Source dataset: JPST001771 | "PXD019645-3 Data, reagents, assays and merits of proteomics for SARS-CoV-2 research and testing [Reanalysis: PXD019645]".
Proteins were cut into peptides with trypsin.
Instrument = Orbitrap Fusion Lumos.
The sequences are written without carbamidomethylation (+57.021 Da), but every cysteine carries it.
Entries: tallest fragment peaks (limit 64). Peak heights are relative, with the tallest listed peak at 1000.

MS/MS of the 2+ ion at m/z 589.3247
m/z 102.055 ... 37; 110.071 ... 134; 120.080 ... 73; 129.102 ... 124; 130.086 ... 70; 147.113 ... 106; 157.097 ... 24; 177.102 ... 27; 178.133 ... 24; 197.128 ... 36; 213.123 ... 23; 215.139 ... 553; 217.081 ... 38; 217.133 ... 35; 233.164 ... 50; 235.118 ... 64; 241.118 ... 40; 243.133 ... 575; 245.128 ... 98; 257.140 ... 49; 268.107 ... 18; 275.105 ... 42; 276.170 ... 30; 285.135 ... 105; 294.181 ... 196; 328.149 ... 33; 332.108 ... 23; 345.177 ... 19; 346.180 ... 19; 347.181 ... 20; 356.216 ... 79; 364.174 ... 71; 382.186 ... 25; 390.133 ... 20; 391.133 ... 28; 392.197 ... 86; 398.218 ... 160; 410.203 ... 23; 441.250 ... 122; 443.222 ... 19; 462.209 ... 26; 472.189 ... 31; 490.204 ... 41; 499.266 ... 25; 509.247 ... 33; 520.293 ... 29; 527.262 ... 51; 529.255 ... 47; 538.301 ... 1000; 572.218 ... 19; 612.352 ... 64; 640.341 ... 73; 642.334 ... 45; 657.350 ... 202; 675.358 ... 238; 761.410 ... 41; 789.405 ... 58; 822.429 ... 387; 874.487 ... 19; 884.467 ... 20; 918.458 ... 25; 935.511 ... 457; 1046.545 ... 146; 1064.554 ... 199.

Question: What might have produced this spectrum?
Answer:
- LEIFHPFFK, probability 99%

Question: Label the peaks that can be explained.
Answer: [(147.113, "y1"), (294.181, "y2"), (441.250, "y3"), (538.301, "y4"), (675.358, "y5"), (822.429, "y6"), (935.511, "y7"), (1064.554, "y8"), (243.133, "b2"), (356.216, "b3"), (640.341, "b5"), (884.467, "b7"), (129.102, "y1-H2O"), (130.086, "y1-NH3"), (276.170, "y2-H2O"), (520.293, "y4-H2O"), (1046.545, "y8-H2O"), (215.139, "a2"), (612.352, "a5"), (217.133, "internal-PF-CO"), (235.118, "internal-HP"), (245.128, "internal-PF"), (257.140, "internal-FH-CO"), (285.135, "internal-FH"), (382.186, "internal-FHP"), (392.197, "internal-PFF"), (398.218, "internal-IFH"), (527.262, "internal-EIFH"), (529.255, "internal-FHPF"), (102.055, "Imm-E"), (110.071, "Imm-H"), (120.080, "Imm-F")]

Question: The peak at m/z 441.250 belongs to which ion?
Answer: m/z 441.250 is identified as y3, representing the last 3 residues (FFK), charge 1+.

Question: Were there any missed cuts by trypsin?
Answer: No missed sites.